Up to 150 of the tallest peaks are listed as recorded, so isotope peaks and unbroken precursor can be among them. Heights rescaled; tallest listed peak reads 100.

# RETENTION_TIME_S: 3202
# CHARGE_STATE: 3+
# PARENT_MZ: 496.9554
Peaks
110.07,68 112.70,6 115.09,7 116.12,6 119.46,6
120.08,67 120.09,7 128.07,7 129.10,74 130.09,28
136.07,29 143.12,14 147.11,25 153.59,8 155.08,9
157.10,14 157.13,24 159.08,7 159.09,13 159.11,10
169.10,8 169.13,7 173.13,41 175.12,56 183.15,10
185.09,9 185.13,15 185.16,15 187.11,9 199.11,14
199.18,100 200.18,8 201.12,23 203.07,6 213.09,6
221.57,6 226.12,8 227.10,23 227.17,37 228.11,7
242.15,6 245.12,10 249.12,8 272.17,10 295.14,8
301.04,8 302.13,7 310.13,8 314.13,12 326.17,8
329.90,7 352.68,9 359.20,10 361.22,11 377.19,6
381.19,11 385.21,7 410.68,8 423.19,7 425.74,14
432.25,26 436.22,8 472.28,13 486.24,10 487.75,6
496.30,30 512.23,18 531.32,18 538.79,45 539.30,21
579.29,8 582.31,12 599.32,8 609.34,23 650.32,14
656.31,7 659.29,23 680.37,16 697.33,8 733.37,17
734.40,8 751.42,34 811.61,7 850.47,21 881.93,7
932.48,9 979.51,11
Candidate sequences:
* LIVSPEVAAHLSPR (99%)
Modified residues: none
Elemental formula: C67H113N19O19
Precursor error: -1.1 ppm
Matched intensity: 37%
Protein match: HTH cro/C1-type domain-containing protein (NITMOv2_3131, A0A0K2GEZ4)
Location: 80-93
Protein's organism: Nitrospira moscoviensis
Fragment matches: y1 at 175.12, y2 at 272.17, y3 at 359.20, y4 at 472.28, y5 at 609.34, y6 at 680.37, y7 at 751.42, y8 at 850.47, y8^2 at 425.74, y9 at 979.51, y10^2 at 538.79, y11^2 at 582.31, b2 at 227.17, y7-NH3 at 734.40, a2 at 199.18, internal-VAA at 242.15, internal-SPE at 314.13, internal-PEV at 326.17, Imm-H at 110.07, a2+i at 200.18, y10^2+i at 539.30
Apparently also in the isolation window: HSGVMFVSDVAVSR (3+), giving y3 at 361.22, b4 at 381.19, y4 at 432.25, b5 at 512.23, y5 at 531.32, b6 at 659.29, y7 at 733.37

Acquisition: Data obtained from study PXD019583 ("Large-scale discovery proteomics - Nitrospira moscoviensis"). The sample comes from Nitrospira moscoviensis. Sample conditions: run type: fraction series; strain: M-1; genome: NZ_CP011801.1; material: cells; medium: NOB mineral salts medium with nitrite; setting: membrane bioreactor, steady state; extract: soluble protein fraction, high pH reversed-phase fractionated; fraction: high pH fraction 6. Enzymatic digestion was performed using trypsin. Source instrument: Q Exactive.